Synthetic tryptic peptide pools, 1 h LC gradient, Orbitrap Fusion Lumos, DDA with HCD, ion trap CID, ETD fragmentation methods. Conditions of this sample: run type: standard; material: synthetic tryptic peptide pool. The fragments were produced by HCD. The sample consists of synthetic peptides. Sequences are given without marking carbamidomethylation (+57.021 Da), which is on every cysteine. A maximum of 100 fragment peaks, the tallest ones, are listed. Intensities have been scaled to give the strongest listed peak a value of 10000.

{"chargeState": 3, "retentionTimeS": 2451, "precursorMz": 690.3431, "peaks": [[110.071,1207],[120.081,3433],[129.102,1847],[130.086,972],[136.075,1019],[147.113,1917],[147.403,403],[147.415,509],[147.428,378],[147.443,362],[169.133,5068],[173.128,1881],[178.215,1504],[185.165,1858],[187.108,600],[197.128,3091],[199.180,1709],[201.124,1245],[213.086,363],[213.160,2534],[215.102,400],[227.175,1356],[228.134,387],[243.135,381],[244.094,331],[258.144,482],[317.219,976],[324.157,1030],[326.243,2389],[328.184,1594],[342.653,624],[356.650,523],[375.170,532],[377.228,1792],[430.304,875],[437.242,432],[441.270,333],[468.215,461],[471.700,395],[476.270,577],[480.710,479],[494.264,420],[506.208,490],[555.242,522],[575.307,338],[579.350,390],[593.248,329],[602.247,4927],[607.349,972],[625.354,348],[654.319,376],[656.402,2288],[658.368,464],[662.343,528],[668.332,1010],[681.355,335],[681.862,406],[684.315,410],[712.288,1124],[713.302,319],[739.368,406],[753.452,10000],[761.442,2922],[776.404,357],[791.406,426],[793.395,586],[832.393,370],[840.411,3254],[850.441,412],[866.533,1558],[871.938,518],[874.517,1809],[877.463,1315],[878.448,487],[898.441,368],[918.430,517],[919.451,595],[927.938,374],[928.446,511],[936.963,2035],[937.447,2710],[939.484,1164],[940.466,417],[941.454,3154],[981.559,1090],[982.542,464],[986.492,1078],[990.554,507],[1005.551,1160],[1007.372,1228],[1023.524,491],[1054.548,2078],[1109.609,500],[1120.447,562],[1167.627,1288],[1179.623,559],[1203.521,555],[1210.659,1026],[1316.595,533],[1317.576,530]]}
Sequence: PVMCSHFTQDLPPELGIK (99%)
Modified residues: only the fixed ones | Theoretical neutral mass: 2068.0122 Da | Mass error: -2.3 ppm | Matched intensity: 48% | Backbone bonds with an ion: 13 of 17 | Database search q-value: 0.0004 | Termini: one end was not made by the enzyme
Ion assignments:
y1+	147.113
y3+	317.219
y4+	430.304
y6+	656.402
y7+	753.452
y7++	377.228
y8+	866.533
y9+	981.559
y10+	1109.609
y11+	1210.659
y14++	791.406
y16++	936.963
y17++	986.492
b2+	197.128
b6+	712.288
b6++	356.650
b8++	480.710
b10+	1203.521
b10++	602.247
b11+	1316.595
y1-H2O+	129.102
y1-NH3+	130.086
y16-H2O++	927.938
y16-NH3++	928.446
b8-H2O++	471.700
b10-H2O++	593.248
a2+	169.133
int. EL	243.135
int. QD	244.094
int. PPE	324.157
int. LPPE	437.242
int. PPELG	494.264
int. PPELGI	607.349
imm(H)	110.071
imm(F)	120.081
b6+ isotope	713.302